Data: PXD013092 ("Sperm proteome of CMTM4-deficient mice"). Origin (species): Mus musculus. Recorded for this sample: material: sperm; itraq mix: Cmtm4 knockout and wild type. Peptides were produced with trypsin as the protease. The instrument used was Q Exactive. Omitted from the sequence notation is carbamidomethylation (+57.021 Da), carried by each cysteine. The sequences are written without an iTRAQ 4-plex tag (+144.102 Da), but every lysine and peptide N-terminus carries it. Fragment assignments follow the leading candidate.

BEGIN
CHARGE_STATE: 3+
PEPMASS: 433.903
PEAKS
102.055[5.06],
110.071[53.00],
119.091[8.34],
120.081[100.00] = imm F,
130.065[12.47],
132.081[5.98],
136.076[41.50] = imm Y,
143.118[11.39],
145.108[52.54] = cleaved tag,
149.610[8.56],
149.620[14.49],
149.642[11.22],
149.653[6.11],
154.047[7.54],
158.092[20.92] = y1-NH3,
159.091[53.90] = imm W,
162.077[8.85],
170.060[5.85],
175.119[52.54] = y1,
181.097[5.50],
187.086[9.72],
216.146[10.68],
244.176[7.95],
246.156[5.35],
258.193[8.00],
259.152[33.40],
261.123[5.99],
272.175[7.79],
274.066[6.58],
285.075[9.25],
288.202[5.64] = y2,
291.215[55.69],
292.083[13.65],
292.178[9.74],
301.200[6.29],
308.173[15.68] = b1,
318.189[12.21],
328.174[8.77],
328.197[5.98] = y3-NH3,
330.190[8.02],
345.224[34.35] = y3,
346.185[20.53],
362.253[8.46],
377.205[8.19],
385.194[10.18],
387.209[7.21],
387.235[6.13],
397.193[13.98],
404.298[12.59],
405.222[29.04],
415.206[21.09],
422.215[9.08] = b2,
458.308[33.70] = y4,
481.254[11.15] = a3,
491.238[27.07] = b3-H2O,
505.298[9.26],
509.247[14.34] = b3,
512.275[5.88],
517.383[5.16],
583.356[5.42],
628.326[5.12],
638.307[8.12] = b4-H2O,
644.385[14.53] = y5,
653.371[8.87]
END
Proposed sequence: YNSFWIGLR, near certain
PTMs: only the fixed ones | Bonds covered: 8 of 8 | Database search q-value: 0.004 | Observed mass: 1298.687 Da | Stretches of unproven order: none